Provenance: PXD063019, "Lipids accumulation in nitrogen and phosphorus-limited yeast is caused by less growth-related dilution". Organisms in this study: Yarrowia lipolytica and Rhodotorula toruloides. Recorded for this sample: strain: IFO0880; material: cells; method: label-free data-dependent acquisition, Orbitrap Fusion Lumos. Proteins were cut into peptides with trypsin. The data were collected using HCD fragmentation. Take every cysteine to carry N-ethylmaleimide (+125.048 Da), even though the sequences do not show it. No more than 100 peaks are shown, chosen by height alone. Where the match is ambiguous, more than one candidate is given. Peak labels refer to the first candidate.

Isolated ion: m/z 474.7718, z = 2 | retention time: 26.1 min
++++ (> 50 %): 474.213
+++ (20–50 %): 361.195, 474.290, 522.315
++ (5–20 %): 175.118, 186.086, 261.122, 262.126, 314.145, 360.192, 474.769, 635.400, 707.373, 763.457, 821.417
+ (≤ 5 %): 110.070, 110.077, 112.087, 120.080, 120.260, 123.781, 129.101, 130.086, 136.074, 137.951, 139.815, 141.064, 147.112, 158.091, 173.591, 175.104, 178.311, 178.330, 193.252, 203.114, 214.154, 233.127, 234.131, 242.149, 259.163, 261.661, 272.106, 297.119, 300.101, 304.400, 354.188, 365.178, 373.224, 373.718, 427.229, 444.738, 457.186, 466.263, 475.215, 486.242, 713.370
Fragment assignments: immonium H = 110.070, immonium R-NH3 = 112.087, a2 = 158.091, y1 = 175.118, b2 = 186.086, QL-CO internal = 214.154, QL internal = 242.149, y4^2 = 261.661, b3-NH3 = 297.119, b3 = 314.145, y6-NH3^2 = 373.718, b4 = 427.229, prec-NH3^2 = 466.263, prec^2 = 474.769, y4 = 522.315, y5 = 635.400, y6 = 763.457
Top candidate: ANQLPLHR
Match confidence: 90%
Calculated mass: 947.5301 Da | Intensity explained: 33% | Bonds covered: 4 of 7 | Order not fixed by the main ion series: A1-N2, P5-H7